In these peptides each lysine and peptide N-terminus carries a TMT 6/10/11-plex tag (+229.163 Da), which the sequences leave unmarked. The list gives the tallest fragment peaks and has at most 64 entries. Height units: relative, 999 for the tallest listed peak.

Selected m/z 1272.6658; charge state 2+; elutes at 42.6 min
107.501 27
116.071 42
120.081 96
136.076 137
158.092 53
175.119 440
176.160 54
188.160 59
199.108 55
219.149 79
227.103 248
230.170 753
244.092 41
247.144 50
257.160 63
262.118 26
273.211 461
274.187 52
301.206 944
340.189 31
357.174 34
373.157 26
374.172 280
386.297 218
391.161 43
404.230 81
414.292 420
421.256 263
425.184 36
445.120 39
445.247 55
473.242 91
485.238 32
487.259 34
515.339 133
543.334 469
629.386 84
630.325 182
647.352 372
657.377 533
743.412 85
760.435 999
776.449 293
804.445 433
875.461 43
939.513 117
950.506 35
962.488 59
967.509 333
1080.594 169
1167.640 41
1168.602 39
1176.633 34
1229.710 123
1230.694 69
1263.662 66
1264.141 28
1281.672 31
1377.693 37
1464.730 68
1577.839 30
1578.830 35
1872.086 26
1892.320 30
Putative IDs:
1. AIENFYISNSTISDIPEFVR (almost certain, 99%)
Share of listed intensity explained: 93% | Neutral mass: 2543.317 Da
Marked peaks: y6 at 760.435; b1 at 301.206; tag ion at 230.170; b4 at 657.377; b3 at 543.334; a1 at 273.211; y1 at 175.119; b5 at 804.445; b2 at 414.292; y5 at 647.352; b6 at 967.509; a5 at 776.449; int(PEF) at 374.172; y3 at 421.256; int(PE) at 227.103; a2 at 386.297; y5-NH3 at 630.325; b7 at 1080.594; Imm-Y at 136.076; a3 at 515.339; a6 at 939.513; Imm-F at 120.081; int(PEFV) at 473.242; y6-NH3 at 743.412; a4 at 629.386; y3-NH3 at 404.230; int(FV-CO) at 219.149; y13 at 1464.730; y11 at 1263.662; y2-NH3 at 257.160; y8 at 962.488; int(PE-CO) at 199.108; y1-NH3 at 158.092; y2 at 274.187; int(FV) at 247.144; y7 at 875.461; int(ENF) at 391.161; int(EN) at 244.092; y12 at 1377.693; int(NFY) at 425.184; int(IPEF) at 487.259; int(IEN) at 357.174; y10 at 1176.633; b9 at 1281.672; int(IPE) at 340.189; precursor-NH3^2+ at 1264.141; int(NF) at 262.118

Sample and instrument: The peptides result from digestion with trypsin. Which fragmentation method? HCD.